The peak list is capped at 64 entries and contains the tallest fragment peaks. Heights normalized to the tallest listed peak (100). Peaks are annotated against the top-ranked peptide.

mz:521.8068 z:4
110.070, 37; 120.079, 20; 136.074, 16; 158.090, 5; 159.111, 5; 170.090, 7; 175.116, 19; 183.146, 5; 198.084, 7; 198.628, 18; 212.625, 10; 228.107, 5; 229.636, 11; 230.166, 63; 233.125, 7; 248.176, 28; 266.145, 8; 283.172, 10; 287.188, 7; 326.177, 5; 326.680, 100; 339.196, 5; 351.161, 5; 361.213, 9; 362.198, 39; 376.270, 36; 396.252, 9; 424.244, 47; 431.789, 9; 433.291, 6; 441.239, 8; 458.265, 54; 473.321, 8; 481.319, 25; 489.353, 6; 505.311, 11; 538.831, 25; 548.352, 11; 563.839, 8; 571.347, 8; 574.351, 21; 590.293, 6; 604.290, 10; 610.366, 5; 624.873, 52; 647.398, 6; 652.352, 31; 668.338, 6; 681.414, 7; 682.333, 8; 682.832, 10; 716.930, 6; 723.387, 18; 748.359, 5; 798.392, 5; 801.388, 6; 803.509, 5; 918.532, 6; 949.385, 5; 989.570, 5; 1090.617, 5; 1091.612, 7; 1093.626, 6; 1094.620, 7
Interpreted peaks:
- y1 +K[TMT6plex], 376.270
- y2 +E, 505.311
- y3 2+ +K[TMT6plex], 431.789
- y4 2+ +V, 481.319
- y5 2+ +D, 538.831
- y6 2+ +A, 574.351
- y7 2+ +T, 624.873
- y8 2+ +L, 681.414
- y9 2+ +A, 716.930
- b1 +[TMT6plex]-G, 287.188
- b2 +H, 424.244
- b2 2+, 212.625
- b4 +LD, 652.352
- b4 2+, 326.680
- b5 +A, 723.387
- b5 2+, 362.198
- a2, 396.252
- immonium H, 110.070
- cleaved tag, 230.166
Suggested sequence: [TMT6plex]-GHLDALTADVK[TMT6plex]EK[TMT6plex]
Est. probability: 0.99
Could also be: none
Elemental formula: C84[13C]12H161N20[15N]3O27
Explained intensity: 57%
Stretches of unproven order: L3-D4

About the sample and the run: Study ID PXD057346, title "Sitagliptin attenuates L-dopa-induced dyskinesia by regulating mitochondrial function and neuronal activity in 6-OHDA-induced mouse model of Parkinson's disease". The biological material was derived from Mus musculus. The sample: run type: fraction series; material: striatum; mixed conditions: vehicle + L-dopa and sitagliptin + L-dopa; fraction: fraction 01. enzyme=trypsin. Run on Orbitrap Exploris 240, fragmented with HCD.